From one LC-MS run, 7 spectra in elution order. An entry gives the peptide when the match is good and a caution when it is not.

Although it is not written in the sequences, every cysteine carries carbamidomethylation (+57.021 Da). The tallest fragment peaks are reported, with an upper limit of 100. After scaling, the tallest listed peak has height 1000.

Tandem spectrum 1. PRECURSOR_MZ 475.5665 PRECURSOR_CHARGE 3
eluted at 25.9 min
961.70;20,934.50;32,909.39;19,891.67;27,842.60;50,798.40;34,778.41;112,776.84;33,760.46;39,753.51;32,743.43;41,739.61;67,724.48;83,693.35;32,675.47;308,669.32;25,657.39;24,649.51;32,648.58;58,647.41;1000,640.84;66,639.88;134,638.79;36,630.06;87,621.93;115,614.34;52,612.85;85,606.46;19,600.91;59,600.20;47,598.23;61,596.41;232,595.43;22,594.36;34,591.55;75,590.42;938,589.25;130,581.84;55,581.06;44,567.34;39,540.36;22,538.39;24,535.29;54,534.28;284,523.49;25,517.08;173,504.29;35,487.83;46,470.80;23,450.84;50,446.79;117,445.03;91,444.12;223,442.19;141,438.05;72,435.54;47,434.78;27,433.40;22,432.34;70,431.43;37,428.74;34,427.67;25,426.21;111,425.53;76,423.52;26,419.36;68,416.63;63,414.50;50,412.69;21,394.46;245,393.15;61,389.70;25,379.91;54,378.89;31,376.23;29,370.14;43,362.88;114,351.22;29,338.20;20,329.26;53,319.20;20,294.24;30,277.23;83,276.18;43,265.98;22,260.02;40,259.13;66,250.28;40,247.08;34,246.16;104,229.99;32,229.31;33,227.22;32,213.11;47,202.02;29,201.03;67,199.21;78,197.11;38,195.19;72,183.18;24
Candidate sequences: {"MNFKQELN(+0.98)GNTK": 0.95}
Precursor mass error: +0.8 ppm
Labelled peaks: [(647.41, "y6 or y11++"), (590.42, "y10++"), (534.28, "y5"), (517.08, "y9++"), (639.88, "b11++"), (589.25, "b10++"), (778.41, "b6"), (246.16, "b2"), (419.36, "y4"), (393.15, "b3"), (535.29, "y5 M+1")]

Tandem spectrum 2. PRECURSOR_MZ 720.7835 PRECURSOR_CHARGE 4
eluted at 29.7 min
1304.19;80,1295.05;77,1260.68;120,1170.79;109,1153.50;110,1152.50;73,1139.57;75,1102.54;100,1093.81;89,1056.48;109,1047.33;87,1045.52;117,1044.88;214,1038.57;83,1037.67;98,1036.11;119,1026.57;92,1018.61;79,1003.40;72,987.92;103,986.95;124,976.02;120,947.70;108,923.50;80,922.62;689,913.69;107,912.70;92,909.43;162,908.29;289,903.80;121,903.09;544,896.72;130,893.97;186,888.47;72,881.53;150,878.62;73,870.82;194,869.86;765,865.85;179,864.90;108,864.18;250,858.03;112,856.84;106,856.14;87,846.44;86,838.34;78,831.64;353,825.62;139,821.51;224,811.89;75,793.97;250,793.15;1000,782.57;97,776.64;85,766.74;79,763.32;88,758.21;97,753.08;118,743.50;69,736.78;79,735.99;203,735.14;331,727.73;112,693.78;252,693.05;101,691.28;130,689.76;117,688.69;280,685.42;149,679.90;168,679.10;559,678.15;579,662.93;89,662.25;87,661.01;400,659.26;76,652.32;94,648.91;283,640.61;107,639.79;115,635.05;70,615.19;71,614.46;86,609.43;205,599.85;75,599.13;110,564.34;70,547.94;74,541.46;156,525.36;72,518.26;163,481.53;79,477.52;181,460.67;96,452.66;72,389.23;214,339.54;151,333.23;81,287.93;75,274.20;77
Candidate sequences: {"RHLVCN(+0.98)GDQDCLDGSDEDDCEDVR": 0.90}
Precursor mass error: +0.7 ppm
Labelled peaks: [(793.15, "y6"), (869.86, "b22+++"), (922.62, "b16++"), (678.15, "y5"), (831.64, "b21+++"), (735.14, "b12++ or b19+++"), (908.29, "y7"), (793.97, "y6 M+1"), (821.51, "b14++"), (389.23, "y3"), (518.26, "y4"), (909.43, "y7 M+1"), (541.46, "b9++"), (986.95, "b17++"), (864.90, "b15++"), (1304.19, "b22++"), (838.34, "b7"), (274.20, "y2"), (1295.05, "b22-H2O++"), (1152.50, "y9")]

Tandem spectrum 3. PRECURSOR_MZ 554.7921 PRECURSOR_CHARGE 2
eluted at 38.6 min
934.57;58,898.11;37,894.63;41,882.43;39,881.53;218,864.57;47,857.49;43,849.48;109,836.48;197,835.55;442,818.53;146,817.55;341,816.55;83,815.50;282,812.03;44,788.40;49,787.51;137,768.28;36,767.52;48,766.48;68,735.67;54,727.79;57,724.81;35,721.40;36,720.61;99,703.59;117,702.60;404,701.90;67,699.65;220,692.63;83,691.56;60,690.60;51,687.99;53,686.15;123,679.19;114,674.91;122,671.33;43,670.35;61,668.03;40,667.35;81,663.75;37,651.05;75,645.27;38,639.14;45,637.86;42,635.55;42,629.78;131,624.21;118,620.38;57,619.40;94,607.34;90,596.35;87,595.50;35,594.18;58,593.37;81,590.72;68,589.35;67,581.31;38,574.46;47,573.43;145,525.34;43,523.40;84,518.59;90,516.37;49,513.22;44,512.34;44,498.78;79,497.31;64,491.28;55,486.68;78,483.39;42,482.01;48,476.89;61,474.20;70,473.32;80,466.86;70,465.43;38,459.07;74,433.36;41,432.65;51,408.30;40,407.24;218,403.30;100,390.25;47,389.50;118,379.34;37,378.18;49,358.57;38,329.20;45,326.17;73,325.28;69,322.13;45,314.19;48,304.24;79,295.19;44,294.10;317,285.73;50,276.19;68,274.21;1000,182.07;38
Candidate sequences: {"(+27.99)-QHIEAIDVR": 0.90}
Precursor mass error: +2.1 ppm
Labelled peaks: [(274.21, "y2"), (835.55, "b7"), (702.60, "y6"), (817.55, "b7-H2O"), (294.10, "b2"), (815.50, "y7"), (407.24, "b3"), (836.48, "b7 M+1"), (818.53, "b7-H2O M+1"), (573.43, "y5"), (389.50, "y3 or b3-H2O"), (703.59, "y6 M+1"), (720.61, "b6"), (607.34, "b5"), (816.55, "y7 M+1"), (276.19, "b2-H2O"), (589.35, "b5-H2O"), (574.46, "y5 M+1")]

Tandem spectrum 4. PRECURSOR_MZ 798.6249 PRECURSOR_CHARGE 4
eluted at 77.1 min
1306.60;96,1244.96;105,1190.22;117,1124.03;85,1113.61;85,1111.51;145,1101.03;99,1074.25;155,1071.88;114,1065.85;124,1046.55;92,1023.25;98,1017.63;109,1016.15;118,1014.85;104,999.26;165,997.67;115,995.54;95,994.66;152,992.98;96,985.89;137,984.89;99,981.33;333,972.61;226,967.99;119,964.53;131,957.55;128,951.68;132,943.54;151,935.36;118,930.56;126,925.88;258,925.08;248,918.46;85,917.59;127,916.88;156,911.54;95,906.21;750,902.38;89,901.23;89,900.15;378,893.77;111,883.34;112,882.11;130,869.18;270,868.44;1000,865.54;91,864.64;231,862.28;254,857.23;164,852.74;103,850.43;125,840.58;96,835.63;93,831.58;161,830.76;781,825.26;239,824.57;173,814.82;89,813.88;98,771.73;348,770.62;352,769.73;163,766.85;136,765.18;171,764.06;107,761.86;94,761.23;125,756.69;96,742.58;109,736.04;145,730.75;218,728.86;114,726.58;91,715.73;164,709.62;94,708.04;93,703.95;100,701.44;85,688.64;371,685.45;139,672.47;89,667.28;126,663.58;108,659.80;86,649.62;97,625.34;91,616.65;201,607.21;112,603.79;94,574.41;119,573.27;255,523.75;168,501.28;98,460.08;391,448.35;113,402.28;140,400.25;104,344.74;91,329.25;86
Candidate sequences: {"QGYQLIEGNQVLHSFTAVCQDDGTW(+31.99)HR": 0.35}
Labelled peaks: [(868.44, "y22+++"), (830.76, "y21+++"), (906.21, "y23+++"), (460.08, "y7++ or b4-NH3"), (688.64, "y5 or y11++"), (981.33, "y16++"), (925.08, "y15++"), (1244.96, "y21++"), (1046.55, "y8")]

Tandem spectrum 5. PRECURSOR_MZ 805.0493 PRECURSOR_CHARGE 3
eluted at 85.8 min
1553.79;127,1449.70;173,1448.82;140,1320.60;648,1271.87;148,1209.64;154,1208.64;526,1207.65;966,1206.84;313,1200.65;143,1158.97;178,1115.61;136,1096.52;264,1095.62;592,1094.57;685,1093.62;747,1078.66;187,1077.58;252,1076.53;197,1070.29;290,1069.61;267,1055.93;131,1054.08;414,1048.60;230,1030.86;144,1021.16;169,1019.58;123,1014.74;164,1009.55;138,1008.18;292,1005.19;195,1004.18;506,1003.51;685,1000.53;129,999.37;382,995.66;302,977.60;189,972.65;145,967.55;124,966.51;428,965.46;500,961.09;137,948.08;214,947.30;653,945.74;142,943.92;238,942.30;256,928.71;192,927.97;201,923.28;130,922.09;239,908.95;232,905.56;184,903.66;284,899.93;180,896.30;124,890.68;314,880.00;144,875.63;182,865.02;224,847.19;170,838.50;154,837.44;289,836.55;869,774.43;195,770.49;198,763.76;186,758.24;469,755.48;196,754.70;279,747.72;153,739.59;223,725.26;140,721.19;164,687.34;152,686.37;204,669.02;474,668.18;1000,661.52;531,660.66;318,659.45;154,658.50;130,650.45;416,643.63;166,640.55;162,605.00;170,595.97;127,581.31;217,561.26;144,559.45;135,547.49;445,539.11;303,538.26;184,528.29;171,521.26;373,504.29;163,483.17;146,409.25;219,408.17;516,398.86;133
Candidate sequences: {"VSVLCQENYLIQ(+0.98)EGEEITCK": 0.55, "VSVLCQEN(+0.98)YLIQEGEEITCK": 0.35}
Labelled peaks for the leading candidate: [(1207.65, "y10"), (836.55, "y7"), (1093.62, "b9"), (1003.51, "b17++"), (947.30, "b16++"), (1320.60, "y11"), (1208.64, "y10 M+1"), (408.17, "y3"), (965.46, "y8"), (650.45, "y5"), (1054.08, "b18++"), (521.26, "y4"), (660.66, "b11++"), (1206.84, "b10"), (1008.18, "y16++"), (837.44, "y7 M+1"), (1077.58, "y9-NH3"), (927.97, "y15++"), (1076.53, "b9-NH3 or y9-H2O"), (1078.66, "y9-NH3 M+1"), (504.29, "y4-NH3"), (725.26, "b12++"), (1448.82, "b12"), (559.45, "b5")]

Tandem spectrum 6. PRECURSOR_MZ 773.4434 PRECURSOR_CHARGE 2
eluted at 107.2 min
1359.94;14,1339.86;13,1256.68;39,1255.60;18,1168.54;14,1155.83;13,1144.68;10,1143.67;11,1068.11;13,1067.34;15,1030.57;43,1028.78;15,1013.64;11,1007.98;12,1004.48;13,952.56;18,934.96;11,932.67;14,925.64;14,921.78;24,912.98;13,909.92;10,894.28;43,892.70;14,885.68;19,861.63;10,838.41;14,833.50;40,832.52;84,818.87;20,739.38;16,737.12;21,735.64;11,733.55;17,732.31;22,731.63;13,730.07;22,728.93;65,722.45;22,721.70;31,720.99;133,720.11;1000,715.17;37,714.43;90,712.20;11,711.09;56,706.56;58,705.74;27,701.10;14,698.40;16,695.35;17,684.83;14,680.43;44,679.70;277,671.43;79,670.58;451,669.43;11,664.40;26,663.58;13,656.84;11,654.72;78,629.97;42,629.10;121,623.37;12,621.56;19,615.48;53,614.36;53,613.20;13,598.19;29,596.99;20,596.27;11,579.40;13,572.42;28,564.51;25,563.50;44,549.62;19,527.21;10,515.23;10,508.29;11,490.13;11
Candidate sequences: {"RNPFVFAPTLLTVA": 0.99}
Precursor mass error: +0.5 ppm
Peptide ends: one end was not made by the enzyme
Labelled peaks: [(720.11, "b13-H2O++"), (670.58, "b12-H2O++"), (679.70, "b12++"), (629.10, "b11++"), (714.43, "y7"), (832.52, "b7"), (614.36, "b5"), (1030.57, "b9"), (833.50, "b7 M+1"), (1256.68, "b11")]

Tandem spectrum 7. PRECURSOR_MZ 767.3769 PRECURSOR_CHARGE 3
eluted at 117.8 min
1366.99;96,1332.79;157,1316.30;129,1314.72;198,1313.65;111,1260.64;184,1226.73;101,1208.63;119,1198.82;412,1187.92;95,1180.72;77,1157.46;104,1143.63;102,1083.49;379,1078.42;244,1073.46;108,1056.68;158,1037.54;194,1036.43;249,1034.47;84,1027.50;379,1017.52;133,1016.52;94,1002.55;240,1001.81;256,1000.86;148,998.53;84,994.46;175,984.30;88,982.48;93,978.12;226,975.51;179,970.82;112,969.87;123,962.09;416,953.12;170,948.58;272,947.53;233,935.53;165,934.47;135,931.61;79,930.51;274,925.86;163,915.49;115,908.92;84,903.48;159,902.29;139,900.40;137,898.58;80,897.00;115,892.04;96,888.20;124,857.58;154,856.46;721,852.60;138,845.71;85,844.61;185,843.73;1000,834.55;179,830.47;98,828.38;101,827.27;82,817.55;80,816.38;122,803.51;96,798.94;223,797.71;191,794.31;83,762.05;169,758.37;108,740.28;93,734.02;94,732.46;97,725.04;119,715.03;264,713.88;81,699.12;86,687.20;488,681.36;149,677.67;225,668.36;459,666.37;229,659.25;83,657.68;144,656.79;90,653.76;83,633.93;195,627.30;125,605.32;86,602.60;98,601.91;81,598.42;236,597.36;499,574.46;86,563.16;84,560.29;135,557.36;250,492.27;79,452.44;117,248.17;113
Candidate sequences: {"N(+0.98)DNDNIFLSPLSISTAFAMTK": 0.40, "NDN(+0.98)DNIFLSPLSISTAFAMTK": 0.30, "NDNDN(+0.98)IFLSPLSISTAFAMTK": 0.25}
Labelled peaks for the leading candidate: [(843.73, "b16-H2O++"), (856.46, "y8"), (597.36, "y5"), (687.20, "b6"), (668.36, "y6"), (598.42, "y5 M+1"), (947.53, "b8"), (666.37, "b12++"), (677.67, "y13++"), (633.93, "y12++"), (857.58, "y8 M+1"), (852.60, "b16++"), (816.38, "b7-H2O"), (248.17, "y2"), (1313.65, "b12-H2O"), (734.02, "y14++"), (1034.47, "b9"), (659.25, "a6"), (817.55, "b7-H2O M+1")]

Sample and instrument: The origin of the sample is Homo sapiens. Plasma proteomics of human participants challenged with wild-type toxigenic or toxin-negative Salmonella Typhi, compared with uninfected baseline samples. The study asks which host proteins are released in response to typhoid toxin during bacteraemia. The sample: material: blood plasma, immunodepleted of 14 abundant proteins. The proteins were cleaved with trypsin. Acquisition: CID on LTQ Orbitrap Elite. Fragment m/z values are accurate only to about 0.5.